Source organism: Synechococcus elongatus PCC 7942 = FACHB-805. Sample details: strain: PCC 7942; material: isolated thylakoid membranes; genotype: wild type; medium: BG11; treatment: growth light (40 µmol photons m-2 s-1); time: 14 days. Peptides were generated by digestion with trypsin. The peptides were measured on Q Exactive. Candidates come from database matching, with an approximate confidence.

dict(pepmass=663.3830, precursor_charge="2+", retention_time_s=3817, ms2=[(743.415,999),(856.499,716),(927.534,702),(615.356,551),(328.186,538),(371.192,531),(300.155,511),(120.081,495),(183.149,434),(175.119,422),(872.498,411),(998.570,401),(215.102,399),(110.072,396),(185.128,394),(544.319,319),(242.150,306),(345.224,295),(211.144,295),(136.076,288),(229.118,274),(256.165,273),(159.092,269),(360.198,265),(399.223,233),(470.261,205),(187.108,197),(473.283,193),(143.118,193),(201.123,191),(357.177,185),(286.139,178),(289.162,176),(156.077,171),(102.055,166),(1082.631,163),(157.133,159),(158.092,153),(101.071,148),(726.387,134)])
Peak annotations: 175.119 y1 | 289.162 y3 | 360.198 y4 | 473.283 y5 | 544.319 y6 | 615.356 y7 | 743.415 y8 | 856.499 y9 | 927.534 y10 | 998.570 y11 | 215.102 b2 | 328.186 b3 | 399.223 b4 | 470.261 b5 | 158.092 y1-17 | 726.387 y8-17 | 187.108 a2 | 157.133 internal LA-28 | 185.128 internal LA | 201.123 internal DL-28 | 229.118 internal DL | 242.150 internal IQ | 256.165 internal LAA | 300.155 internal DLA | 371.192 internal DLAA | 101.071 immonium Q
Top hit: VDLAAIQAAIAGGR, 99%
PTMs: none | Calculated mass: 1324.7463 Da | Precursor error: +3.9 ppm | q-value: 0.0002 | Taxon: Synechococcus elongatus | Neutral mass: 1324.751 Da